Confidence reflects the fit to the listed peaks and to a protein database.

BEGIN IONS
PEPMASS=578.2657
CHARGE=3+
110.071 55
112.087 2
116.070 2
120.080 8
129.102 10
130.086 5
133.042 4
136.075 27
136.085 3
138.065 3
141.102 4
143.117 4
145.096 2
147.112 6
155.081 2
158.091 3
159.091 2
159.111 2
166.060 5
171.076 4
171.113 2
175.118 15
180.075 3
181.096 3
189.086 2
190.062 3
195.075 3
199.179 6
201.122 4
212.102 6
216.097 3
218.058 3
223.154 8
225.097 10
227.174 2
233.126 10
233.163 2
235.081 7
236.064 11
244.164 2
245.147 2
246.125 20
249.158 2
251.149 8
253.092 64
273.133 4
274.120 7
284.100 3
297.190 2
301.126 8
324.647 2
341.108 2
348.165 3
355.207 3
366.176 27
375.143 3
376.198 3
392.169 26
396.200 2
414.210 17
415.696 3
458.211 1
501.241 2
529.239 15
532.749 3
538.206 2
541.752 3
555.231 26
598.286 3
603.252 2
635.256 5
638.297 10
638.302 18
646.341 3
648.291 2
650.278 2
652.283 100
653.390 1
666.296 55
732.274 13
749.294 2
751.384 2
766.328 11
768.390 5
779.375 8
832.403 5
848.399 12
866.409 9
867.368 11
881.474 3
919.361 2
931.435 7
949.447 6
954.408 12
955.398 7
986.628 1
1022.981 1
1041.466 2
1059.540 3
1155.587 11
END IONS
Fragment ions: 175.118 = y1; 392.169 = y3; 555.231 = y4; 652.283 = y5; 766.328 = y6; 867.368 = y7; 954.408 = y8; 253.092 = b2; 366.176 = b3; 529.239 = b4; 666.296 = b5; 779.375 = b6; 866.409 = b7; 158.091 = y1-NH3; 375.143 = y3-NH3; 538.206 = y4-NH3; 635.256 = y5-NH3; 749.294 = y6-NH3; 235.081 = b2-H2O; 348.165 = b3-H2O; 648.291 = b5-H2O; 324.647 = b5-H2O^2; 848.399 = b7-H2O; 949.447 = b8-H2O; 225.097 = a2; 501.241 = a4; 638.302 = a5; 751.384 = a6; 171.076 = int. ST-H2O; 189.086 = int. ST; 190.062 = int. GC[Carbamidomethyl]-CO; 201.122 = int. LS; 212.102 = int. NP; 216.097 = int. TN; 218.058 = int. GC[Carbamidomethyl]; 223.154 = int. HI-CO; 251.149 = int. HI; 273.133 = int. YH-CO; 301.126 = int. YH; 414.210 = int. HIY; 110.071 = Imm-H; 112.087 = Imm-R-NH3; 133.042 = Imm-C(cam); 136.075 = Imm-Y
Sequences that fit:
1) DHIYHLSTNPYGC[Carbamidomethyl]R | 99%
Elemental formula: C75H109N23O23S
Theoretical neutral mass: 1731.7787 Da
Error: -2.0 ppm
Share of listed intensity explained: 72%
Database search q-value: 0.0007
Precursor neutral mass: 1731.775 Da
Order not shown by the fragments: D1-H2, G12-C13

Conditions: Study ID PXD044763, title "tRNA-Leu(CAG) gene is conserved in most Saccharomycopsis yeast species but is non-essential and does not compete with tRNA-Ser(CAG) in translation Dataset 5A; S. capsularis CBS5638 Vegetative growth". The sample was taken from Saccharomycopsis capsularis. Conditions of this sample: strain: CBS5638; material: cells; time: 3 days (vegetative growth); medium: YPD agar. The peptides come from proteins digested with trypsin. Tandem mass spectra were obtained on Q Exactive. Peaks come from MaxQuant's processed lists, in which most multiply charged fragments are given as 1+.